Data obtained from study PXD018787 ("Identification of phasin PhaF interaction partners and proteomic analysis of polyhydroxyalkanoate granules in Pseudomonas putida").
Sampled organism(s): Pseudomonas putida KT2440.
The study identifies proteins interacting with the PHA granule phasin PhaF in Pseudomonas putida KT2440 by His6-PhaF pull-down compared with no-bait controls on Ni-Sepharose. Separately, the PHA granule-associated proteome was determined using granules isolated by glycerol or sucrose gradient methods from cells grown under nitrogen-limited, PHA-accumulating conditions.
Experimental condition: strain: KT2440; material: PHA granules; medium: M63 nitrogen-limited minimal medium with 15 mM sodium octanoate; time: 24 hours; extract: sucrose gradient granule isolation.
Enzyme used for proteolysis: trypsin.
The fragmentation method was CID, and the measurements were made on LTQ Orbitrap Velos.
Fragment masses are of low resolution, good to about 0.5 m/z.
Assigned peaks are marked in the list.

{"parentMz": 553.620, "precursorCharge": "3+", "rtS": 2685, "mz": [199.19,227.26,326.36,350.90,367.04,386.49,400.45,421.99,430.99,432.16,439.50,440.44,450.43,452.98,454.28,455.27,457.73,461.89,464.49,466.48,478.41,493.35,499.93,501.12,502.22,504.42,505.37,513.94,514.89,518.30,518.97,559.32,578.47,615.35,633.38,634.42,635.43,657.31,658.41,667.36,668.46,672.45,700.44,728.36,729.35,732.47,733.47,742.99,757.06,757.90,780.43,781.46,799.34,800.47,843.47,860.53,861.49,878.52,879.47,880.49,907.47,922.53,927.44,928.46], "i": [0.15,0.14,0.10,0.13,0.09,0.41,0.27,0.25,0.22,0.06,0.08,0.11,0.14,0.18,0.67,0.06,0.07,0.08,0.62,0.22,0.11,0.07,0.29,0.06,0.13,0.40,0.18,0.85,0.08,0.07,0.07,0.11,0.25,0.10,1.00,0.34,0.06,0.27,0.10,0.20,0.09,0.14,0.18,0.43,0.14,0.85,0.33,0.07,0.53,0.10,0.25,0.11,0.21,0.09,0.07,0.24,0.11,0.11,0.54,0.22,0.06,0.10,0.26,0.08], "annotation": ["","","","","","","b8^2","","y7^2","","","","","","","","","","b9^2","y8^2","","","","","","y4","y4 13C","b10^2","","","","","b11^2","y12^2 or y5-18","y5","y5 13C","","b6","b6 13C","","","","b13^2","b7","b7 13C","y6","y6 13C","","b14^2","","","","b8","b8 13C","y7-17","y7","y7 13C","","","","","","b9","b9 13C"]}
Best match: YHEAGVAAQVEPFIK - 0.99
Mods: none; Calculated mass: 1657.8464 Da; Share of listed intensity explained: 59%; Observed mass: 1657.838 Da